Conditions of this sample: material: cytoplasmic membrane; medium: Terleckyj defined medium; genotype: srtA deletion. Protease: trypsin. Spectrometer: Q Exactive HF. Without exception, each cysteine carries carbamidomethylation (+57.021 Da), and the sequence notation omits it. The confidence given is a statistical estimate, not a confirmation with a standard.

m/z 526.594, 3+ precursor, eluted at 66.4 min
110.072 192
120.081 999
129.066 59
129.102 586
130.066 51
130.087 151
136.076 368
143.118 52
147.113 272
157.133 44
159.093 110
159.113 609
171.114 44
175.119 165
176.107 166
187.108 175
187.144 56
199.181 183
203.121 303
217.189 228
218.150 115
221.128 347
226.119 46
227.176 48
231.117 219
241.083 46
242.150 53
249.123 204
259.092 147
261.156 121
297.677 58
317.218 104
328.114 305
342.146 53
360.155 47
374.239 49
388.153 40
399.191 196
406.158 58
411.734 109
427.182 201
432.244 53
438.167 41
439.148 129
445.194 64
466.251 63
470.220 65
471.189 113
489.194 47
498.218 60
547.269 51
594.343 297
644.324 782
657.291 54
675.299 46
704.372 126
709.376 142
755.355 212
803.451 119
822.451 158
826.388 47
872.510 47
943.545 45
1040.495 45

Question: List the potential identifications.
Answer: SVEEFTLQPDDVAK
How sure: high, 99%

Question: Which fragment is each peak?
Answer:
| m/z | ion |
|---|---|
| 120.081 | imm F |
| 129.102 | y1-H2O+ |
| 130.087 | y1-NH3+ |
| 147.113 | y1+ |
| 159.113 | y3++ |
| 187.108 | b2+ |
| 218.150 | y2+ |
| 317.218 | y3+ |
| 328.114 | int. PDD |
| 388.153 | int. EEF-H2O |
| 406.158 | int. EEF |
| 427.182 | b4-H2O+ |
| 432.244 | y4+ |
| 445.194 | b4+ |
| 498.218 | int. PDDVA |
| 547.269 | y5+ |
| 644.324 | y6+ |
| 675.299 | b6-H2O+ |
| 755.355 | y7-NH3+ |

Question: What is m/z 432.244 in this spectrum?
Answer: The annotation at m/z 432.244 is y4+, which stands for the last 4 residues (DVAK), charge 1+.

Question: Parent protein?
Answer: SDR family oxidoreductase (IGS65_001305, A0AAX1K2Z7), residues 197 to 210.

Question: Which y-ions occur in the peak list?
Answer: y1, y2, y3, y4, y5 and y6.

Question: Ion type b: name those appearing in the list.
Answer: b2 and b4.